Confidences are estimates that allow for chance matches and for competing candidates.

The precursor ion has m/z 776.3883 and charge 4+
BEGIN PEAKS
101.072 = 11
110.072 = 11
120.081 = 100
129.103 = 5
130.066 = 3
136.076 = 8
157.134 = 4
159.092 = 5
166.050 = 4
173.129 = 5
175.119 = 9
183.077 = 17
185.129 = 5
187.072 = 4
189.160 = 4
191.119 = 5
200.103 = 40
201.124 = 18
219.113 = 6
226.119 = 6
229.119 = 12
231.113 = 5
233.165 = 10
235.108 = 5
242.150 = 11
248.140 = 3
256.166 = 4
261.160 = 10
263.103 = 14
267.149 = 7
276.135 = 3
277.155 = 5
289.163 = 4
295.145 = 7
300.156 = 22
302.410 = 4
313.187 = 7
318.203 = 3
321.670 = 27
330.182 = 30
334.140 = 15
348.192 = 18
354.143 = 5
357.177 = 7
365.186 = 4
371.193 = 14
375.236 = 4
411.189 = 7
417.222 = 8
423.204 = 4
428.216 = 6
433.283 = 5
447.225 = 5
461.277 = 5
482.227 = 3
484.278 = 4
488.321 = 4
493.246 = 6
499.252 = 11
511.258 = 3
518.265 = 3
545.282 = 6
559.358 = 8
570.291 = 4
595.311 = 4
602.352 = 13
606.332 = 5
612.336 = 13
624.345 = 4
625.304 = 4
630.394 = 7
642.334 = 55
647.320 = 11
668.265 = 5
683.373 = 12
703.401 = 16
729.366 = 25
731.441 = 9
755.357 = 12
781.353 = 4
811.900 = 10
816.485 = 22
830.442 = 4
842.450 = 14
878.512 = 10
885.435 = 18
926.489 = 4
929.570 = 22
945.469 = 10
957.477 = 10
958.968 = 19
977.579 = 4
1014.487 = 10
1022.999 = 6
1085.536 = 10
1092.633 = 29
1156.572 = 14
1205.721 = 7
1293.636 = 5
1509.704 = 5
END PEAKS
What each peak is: 120.081: immonium F, 642.334: y5, 200.103: b2, 330.182: internal FIS-H2O, 321.670: y5++, 729.366: y6, 300.156: internal LDA, 958.968: y16++, 885.435: y15++, 348.192: internal FIS, 201.124: internal IS, 183.077: b2-NH3, 334.140: internal AFD, 842.450: y7, 1156.572: y10, 371.193: internal DALA, 263.103: internal FD, 612.336: b6, 683.373: b7, 229.119: internal LD, 755.357: y13++, 110.072: immonium H, 647.320: y11++, 101.072: immonium Q, 499.252: b5, 242.150: internal QL, 945.469: b9, 811.900: y14++, 233.165: internal FI-CO, 957.477: y8, 1014.487: y17-NH3++, 1085.536: y9, 261.160: internal FI, 175.119: y1, 417.222: y3, 411.189: b4-NH3, 313.187: b3, 357.177: internal QLD, 267.149: internal FF-CO, 295.145: internal FF, 545.282: y4, 1022.999: y17++, 226.119: internal PQ, 428.216: b4, 219.113: internal AF, 447.225: internal LAFD, 1293.636: y11, 235.108: internal FD-CO, 1509.704: y13, 185.129: internal AL, 354.143: internal SEH, 173.129: internal IS-CO, 191.119: internal AF-CO, 365.186: y6++, 289.163: y2, 625.304: y5-NH3, 595.311: b6-NH3, 256.166: internal ALA, 157.134: internal AL-CO, 423.204: internal QFF, 187.072: internal DA, 830.442: b8, 276.135: internal QF, 248.140: internal QF-CO, 482.227: b5-NH3
Possible peptides:
- AQLDALAFDIQFFISEHAQDLSPQQNR, 0.99
Molecular formula: C138H208N38O44
Calculated mass: 3101.5207 Da
Precursor mass error: +1.1 ppm
Intensity explained: 76%
Bonds covered: 24 of 26
Order not fixed by the main ion series: A1-Q2, S15-E16
Another precursor seems to contribute: SGSEGPVLLLLHGGGHSALSWAVFTAAIISR (4+, m/z 776.67): 375.236: y3, 488.321: y4, 559.358: y5, 630.394: y6, 731.441: y7, 878.512: y8, 977.579: y9

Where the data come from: The biological material was derived from Homo sapiens. For digestion, trypsin was used. Setup: Q Exactive, HCD.